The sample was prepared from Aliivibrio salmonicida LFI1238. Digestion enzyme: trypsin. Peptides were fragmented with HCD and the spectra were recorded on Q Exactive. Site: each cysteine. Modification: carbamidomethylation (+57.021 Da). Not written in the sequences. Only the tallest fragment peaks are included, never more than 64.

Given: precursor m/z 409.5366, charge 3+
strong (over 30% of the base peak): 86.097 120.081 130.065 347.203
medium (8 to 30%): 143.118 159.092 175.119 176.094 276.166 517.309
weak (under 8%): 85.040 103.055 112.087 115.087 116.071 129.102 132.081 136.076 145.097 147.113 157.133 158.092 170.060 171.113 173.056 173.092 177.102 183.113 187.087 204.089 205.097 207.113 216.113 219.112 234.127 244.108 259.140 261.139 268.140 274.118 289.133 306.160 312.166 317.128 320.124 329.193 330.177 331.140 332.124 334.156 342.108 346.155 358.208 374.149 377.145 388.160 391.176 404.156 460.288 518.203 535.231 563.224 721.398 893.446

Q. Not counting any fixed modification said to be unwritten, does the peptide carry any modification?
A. No reportable modification.

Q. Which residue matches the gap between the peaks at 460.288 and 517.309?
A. Taking the difference yields 57.021, in agreement with glycine (G), residue mass 57.021.

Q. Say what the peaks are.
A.
ion	m/z
y1	175.119
y2	276.166
y3	347.203
y4	460.288
y5	517.309
y7	721.398
y9	893.446
b2	334.156
b3	391.176
b5	563.224
y1-NH3	158.092
y2-NH3	259.140
y3-H2O	329.193
y3-NH3	330.177
a2	306.160
a5	535.231
internal-GI-CO	143.118
internal-AT-CO	145.097
internal-GI	171.113
internal-GD	173.056
internal-AT	173.092
internal-FG-CO	177.102
internal-FG	205.097
internal-FGD	320.124
internal-FGDG	377.145
imm. L/I	86.097
imm. R-NH3	112.087
imm. F	120.081
imm. W	159.092

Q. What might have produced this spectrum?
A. WFGDGFGIATR
Reliability: 99%

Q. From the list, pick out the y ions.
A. y1, y2, y3, y4, y5, y7 and y9.

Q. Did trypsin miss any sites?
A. Count: 0.